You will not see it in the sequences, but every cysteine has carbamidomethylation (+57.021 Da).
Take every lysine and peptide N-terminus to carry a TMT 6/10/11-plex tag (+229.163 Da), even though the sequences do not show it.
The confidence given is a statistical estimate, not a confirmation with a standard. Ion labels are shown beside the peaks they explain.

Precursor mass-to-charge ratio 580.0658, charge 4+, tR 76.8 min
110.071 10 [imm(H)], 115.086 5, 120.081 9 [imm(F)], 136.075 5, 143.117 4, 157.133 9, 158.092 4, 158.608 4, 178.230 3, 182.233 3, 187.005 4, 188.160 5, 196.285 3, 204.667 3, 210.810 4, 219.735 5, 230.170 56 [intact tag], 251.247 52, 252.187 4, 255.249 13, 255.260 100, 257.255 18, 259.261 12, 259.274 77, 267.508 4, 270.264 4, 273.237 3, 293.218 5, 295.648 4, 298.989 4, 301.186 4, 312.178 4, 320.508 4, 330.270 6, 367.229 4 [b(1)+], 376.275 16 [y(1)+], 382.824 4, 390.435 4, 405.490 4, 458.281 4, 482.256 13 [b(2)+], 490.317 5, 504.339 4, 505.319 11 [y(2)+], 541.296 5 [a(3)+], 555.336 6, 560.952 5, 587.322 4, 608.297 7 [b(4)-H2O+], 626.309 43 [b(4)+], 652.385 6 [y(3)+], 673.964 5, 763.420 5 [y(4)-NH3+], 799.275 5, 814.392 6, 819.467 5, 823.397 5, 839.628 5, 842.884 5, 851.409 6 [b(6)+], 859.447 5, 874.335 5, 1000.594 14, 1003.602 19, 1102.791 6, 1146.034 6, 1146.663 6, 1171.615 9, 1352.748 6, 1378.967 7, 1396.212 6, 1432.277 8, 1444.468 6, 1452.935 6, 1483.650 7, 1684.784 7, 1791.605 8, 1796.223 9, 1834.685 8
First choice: HDSGPQVDKDQFEK - 99%
Calculated monoisotopic mass: 2316.2319 Da; Error: +1.0 ppm; Explained intensity: 24%; Protein match: Omega-crystallin (MGAL_10B023521, A0A8B6GKQ4); Location: 334-347; Protein's organism: Mytilus galloprovincialis; Order taken from the database: S3-G4, P5-Q6, V7-Q11

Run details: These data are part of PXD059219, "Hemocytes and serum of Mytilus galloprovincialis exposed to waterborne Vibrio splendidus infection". Taxon: Mytilus galloprovincialis. Mediterranean mussels were challenged with waterborne Vibrio splendidus for 24 hours and hemolymph proteomes were compared with unchallenged controls. Hemocytes and serum were analysed separately, each as a TMT 10-plex of 5 control and 5 infected pools, fractionated into 8 high-pH fractions. The sample: run type: fraction series; material: hemocytes; tmt mix: 5 control and 5 Vibrio splendidus infected pools; fraction: high pH fraction 5. The digestion used trypsin. Acquired on LTQ Orbitrap Elite.